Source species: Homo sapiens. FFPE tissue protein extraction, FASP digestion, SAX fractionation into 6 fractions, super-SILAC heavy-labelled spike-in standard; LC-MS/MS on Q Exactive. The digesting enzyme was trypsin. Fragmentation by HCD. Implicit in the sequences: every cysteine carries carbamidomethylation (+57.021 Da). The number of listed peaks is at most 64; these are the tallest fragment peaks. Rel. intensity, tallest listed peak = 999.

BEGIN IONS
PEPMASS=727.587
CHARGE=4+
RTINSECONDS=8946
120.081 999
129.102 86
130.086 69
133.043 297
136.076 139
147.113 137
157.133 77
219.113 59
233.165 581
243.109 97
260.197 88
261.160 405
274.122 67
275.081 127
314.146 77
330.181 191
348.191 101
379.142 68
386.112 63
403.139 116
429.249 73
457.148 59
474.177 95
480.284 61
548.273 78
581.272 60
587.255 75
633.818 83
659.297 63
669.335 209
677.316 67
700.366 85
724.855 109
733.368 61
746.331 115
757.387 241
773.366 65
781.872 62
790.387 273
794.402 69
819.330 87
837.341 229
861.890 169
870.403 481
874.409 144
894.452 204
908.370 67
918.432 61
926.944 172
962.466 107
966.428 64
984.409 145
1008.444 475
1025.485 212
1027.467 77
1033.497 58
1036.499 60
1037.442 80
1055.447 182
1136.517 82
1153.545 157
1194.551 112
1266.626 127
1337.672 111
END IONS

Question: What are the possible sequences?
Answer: LFATDECFAICNQALQMHGGYGYLK
Certainty: secure, 99%
Competing matches: none in contention

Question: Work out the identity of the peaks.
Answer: Imm-F (120.081) | a(2) (233.165) | y(15)++ (870.403) | b(2) (261.160) | Imm-C(cam) (133.043) | y(14)++ (790.387) | y(7) (757.387) | b(7) (837.341) | y(9) (1025.485) | y(12)++ (669.335) | y(8) (894.452) | b(9) (1055.447) | y(16)++ (926.944) | y(15)-NH3++ (861.890) | y(10) (1153.545) | b(8) (984.409) | Imm-Y (136.076) | y(1) (147.113) | int CN (275.081) | y(11) (1266.626) | int CNQ (403.139) | y(12) (1337.672) | y(13)-NH3++ (724.855) | y(17)++ (962.466) | int NQ (243.109) | int CNQA (474.177) | y(2) (260.197) | b(7)-H2O (819.330) | y(1)-H2O (129.102) | y(6) (700.366) | y(11)++ (633.818) | y(10)-NH3 (1136.517) | b(9)-H2O (1037.442) | b(5) (548.273) | int NQA (314.146) | y(1)-NH3 (130.086) | int CFA (379.142) | int IC (274.122) | b(6) (677.316) | b(6)-H2O (659.297) | y(14)-NH3++ (781.872) | y(13)++ (733.368) | y(16)-NH3++ (918.432) | y(4) (480.284) | int FA (219.113)

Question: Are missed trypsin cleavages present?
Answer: Zero.